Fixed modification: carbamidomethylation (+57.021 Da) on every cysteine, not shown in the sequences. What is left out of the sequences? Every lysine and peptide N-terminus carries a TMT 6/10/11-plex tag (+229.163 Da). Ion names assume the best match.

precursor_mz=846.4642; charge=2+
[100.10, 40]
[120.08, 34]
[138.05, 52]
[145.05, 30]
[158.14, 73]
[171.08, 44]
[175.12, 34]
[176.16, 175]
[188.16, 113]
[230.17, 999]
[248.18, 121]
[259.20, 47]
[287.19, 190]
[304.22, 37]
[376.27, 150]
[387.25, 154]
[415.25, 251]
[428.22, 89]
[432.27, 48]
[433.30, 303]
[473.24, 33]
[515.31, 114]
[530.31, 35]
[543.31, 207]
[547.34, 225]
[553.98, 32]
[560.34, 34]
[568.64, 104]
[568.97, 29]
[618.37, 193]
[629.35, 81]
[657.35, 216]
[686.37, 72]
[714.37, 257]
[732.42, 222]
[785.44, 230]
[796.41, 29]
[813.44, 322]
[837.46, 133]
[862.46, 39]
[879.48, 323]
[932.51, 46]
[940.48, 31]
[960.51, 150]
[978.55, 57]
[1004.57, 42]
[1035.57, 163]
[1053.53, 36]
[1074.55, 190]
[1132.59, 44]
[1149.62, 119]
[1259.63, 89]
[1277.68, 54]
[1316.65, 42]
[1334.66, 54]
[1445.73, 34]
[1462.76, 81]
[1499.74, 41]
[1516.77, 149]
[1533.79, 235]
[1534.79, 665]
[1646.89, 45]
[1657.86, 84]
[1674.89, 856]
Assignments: 230.17 whole tag, 879.48 y6, 813.44 b6, 433.30 y2, 714.37 b5, 415.25 b2, 785.44 a6, 547.34 y3, 732.42 y5, 657.35 b4, 543.31 b3, 618.37 y4, 1074.55 b8, 287.19 b1, 1035.57 y8, 387.25 a2, 376.27 y1, 960.51 b7, 837.46 prec-H2O++, 1149.62 y9, 515.31 a3, 1259.63 b10, 978.55 y7, 1277.68 y10, 259.20 a1, 932.51 a7, 1132.59 y9-NH3, 1316.65 b11, 862.46 y6-NH3, 530.31 y3-NH3, 120.08 imm F, 796.41 b6-NH3
Candidate sequences:
#1 GQQNGVFNANGK (confidence 0.99)
PTMs: only the fixed ones
Monoisotopic mass: 1690.9157 Da
Precursor mass error: -1.1 ppm
Share of listed intensity explained: 61%
Backbone bonds with an ion: 11 of 11
Source protein: Fascin (NEMVEDRAFT_v1g182068, A7RUD3)
Residues: 467-478
Measured neutral mass: 1690.914 Da
Stretches of unproven order: none

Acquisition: organism=Nematostella vectensis. Sample details: material: decellularized mesoglea (extracellular matrix). The enzyme used for digestion was trypsin. Mass spectrometer used: Q Exactive.